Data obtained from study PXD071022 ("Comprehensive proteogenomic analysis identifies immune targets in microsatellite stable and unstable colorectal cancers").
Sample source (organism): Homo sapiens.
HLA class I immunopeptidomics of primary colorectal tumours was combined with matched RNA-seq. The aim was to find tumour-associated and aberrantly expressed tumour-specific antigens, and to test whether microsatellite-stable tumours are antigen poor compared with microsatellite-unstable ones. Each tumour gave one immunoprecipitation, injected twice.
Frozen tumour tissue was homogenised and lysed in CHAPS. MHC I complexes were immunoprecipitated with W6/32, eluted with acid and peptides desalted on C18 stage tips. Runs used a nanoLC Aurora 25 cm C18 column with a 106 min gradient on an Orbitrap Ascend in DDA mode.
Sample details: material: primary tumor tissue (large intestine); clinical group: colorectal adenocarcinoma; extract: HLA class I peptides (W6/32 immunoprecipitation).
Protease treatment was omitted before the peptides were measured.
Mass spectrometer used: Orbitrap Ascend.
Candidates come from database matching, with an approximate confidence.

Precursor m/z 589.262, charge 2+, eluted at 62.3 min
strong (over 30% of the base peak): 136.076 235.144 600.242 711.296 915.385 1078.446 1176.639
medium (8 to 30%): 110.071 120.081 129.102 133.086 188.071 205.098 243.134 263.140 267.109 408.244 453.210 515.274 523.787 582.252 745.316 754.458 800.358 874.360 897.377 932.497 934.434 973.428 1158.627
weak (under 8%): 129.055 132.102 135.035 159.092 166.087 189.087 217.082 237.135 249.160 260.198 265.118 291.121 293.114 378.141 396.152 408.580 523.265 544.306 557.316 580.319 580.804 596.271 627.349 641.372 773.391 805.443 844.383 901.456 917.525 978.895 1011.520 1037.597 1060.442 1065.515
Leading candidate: VYDTVHEEW, high, 99%
PTMs: none
Theoretical neutral mass: 1176.5088 Da
Bonds covered: 6 of 8
Source protein: Kelch-like protein 25 (KLHL25, Q9H0H3)
Protein positions: 360-368
Protein's organism: Homo sapiens
Observed mass: 1176.509 Da
Order taken from the database: T4-V5, H6-E7
Marked peaks: 110.071 (H immonium) | 136.076 (Y immonium) | 159.092 (W immonium) | 189.087 (int(DT-CO)) | 205.098 (y1) | 217.082 (int(DT)) | 235.144 (a2) | 237.135 (int(VH)) | 263.140 (b2) | 267.109 (int(HE)) | 378.141 (int(HEE-H2O)) | 396.152 (int(HEE)) | 453.210 (int(DTVH)) | 600.242 (y4) | 800.358 (y6) | 844.383 (b7) | 897.377 (y7-H2O) | 915.385 (y7) | 973.428 (b8) | 1060.442 (y8-H2O) | 1078.446 (y8)